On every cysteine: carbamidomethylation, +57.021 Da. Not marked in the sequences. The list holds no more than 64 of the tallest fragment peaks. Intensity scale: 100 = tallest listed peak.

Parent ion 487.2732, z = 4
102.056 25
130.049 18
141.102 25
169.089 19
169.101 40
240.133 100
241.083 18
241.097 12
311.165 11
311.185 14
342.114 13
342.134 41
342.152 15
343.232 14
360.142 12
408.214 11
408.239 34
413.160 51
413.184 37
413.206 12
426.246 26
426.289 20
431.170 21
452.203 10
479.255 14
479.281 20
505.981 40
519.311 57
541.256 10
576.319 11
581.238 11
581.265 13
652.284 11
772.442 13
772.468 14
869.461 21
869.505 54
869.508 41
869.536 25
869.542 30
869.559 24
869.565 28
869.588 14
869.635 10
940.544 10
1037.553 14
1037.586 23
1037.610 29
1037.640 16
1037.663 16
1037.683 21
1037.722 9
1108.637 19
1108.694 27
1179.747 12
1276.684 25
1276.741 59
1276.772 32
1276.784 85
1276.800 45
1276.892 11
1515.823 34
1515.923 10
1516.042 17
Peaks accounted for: 102.056 a(1); 130.049 b(1); 240.133 internal APA; 241.083 b(2)-H2O; 311.165 internal APAA; 342.134 b(3)-H2O; 343.232 y(3); 360.142 b(3); 413.160 b(4)-H2O; 426.246 y(13)+++; 431.170 b(4); 479.255 internal PAAPAA; 519.311 y(10)++; 581.265 b(6)-H2O; 652.284 b(7)-H2O; 772.468 y(7); 869.508 y(8); 940.544 y(9); 1037.610 y(10); 1108.637 y(11); 1276.741 y(13); 1515.823 y(16)
Best match: (+42.01)-SETAPAAPAAPAPAEKTPVK (99%)
PTMs: acetylation on the N-terminus
Molecular formula: C86H140N22O29
Intensity explained: 41%
Backbone bonds with an ion: 10 of 19
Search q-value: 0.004
Precursor neutral mass: 1945.064 Da
Order not fixed by the main ion series: E2-T3, P5-A7, P8-A9, A14-T17, P18-K20

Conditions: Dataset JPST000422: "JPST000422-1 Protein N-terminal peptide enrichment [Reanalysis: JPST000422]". Experimental condition: run type: fraction series; organism: Homo sapiens; strain: HEK293T; material: cells; extract: TrypN digest, SCX salt gradient fractionation; fraction: SCX fraction 16. The proteins underwent trypsin digestion. Instrument = Orbitrap Fusion Lumos.